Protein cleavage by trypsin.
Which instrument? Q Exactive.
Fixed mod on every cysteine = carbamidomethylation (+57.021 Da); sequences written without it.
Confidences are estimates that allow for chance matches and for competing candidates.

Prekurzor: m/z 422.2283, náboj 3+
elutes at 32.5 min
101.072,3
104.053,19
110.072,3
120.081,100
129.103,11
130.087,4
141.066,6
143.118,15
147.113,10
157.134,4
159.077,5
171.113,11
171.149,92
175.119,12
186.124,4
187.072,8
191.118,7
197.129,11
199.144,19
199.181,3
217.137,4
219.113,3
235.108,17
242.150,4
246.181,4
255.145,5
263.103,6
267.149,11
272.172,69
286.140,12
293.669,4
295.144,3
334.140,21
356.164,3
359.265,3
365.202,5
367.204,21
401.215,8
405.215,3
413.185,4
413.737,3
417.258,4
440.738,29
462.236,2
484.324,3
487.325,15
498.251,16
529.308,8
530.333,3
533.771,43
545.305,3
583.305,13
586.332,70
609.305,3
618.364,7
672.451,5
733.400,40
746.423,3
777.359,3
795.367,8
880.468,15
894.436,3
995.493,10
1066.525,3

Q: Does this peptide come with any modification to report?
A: No, there is none to report.

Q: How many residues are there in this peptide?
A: A total of 11 residues.

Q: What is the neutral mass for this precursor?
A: 1263.663 Da, calculated as (m/z − 1.00728) × 3.

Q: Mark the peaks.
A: y(1) at 175.119, y(2) at 272.172, y(3) at 401.215, y(4) at 529.308, y(5) at 586.332, y(5)^2 at 293.669, y(6) at 733.400, y(6)^2 at 367.204, y(7) at 880.468, y(7)^2 at 440.738, y(8) at 995.493, y(8)^2 at 498.251, y(9) at 1066.525, y(9)^2 at 533.771, y(10)^2 at 583.305, b(2) at 199.144, y(2)-NH3 at 255.145, a(2) at 171.149, int(VA-CO) at 143.118, int(AD-CO) at 159.077, int(VA) at 171.113, int(GK) at 186.124, int(AD) at 187.072, int(DF-CO) at 235.108, int(DF) at 263.103, int(FF-CO) at 267.149, int(VAD) at 286.140, int(FF) at 295.144, int(ADF) at 334.140, int(FGKE) at 462.236, F immonium at 120.081

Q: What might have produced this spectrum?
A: VVADFFGKEPR (confidence 99%)

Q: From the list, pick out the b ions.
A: b2.

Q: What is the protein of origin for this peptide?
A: Chaperone protein DnaK (dnaK, Q7N8Y4), residues 352 to 362.